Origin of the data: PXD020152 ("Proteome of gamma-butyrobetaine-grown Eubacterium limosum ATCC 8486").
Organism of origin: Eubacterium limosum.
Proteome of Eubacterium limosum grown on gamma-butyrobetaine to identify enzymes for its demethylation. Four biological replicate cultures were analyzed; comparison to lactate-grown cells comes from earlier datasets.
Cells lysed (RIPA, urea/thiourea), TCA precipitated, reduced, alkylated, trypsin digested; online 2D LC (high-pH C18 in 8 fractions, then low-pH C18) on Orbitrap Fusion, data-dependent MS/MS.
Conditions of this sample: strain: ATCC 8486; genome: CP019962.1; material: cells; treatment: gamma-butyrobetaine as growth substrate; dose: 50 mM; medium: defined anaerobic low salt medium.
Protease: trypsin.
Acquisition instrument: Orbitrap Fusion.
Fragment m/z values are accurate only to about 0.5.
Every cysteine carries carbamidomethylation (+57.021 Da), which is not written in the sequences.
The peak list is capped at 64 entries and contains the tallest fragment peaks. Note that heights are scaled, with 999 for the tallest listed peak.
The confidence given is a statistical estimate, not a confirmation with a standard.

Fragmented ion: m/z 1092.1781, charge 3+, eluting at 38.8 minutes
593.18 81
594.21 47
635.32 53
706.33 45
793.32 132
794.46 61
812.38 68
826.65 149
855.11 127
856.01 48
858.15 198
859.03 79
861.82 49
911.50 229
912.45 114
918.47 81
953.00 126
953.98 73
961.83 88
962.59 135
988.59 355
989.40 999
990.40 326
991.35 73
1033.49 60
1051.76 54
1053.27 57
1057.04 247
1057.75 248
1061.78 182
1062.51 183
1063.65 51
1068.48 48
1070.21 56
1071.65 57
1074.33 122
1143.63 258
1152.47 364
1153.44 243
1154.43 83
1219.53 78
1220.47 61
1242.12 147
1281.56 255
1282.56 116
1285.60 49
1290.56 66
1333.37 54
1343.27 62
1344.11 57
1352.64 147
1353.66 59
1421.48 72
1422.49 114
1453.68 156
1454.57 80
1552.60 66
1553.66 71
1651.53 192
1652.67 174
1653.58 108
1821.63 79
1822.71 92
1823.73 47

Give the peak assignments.
593.18 -> y5, 706.33 -> y6 +L, 793.32 -> y7 +S, 989.40 -> y9 +PV, 1152.47 -> y10 +Y, 1281.56 -> y11 +E, 1352.64 -> y12 +A, 1453.68 -> y13 +T, 812.38 -> y15(2+) +GI, 861.82 -> y16(2+) +V, 918.47 -> b8, 1033.49 -> b9 +D, 1219.53 -> b11 +GE, 1290.56 -> b12 +A, 1421.48 -> b13 +M, 1552.60 -> b14 +M, 826.65 -> b15(2+) +V, 855.11 -> b16(2+) +G, 911.50 -> b17(2+) +I, 961.83 -> b18(2+) +T, 1061.78 -> b20(2+) +AE, 1143.63 -> b21(2+) +Y, 953.00 -> b18-18(2+), 988.59 -> b19-18(2+), 794.46 -> y7 isotope, 990.40 -> y9 isotope, 1153.44 -> y10 isotope, 1220.47 -> b11 isotope, 1282.56 -> y11 isotope, 1353.66 -> y12 isotope, 1454.57 -> y13 isotope, 1553.66 -> b14 isotope

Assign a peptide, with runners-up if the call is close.
YIVENEGLDGEAMMVGITAEYPVSLSDDTR (very strong)

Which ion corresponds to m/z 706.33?
Identity of m/z 706.33: y6 - the last 6 residues (LSDDTR), charge 1+.

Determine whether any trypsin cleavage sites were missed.
Zero.

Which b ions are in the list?
b8, b9, b11, b12, b13, b14, b15, b16, b17, b18, b20 and b21.

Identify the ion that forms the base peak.
m/z: 989.40 | Ion: y9 | Description: the last 9 residues (PVSLSDDTR), charge 1+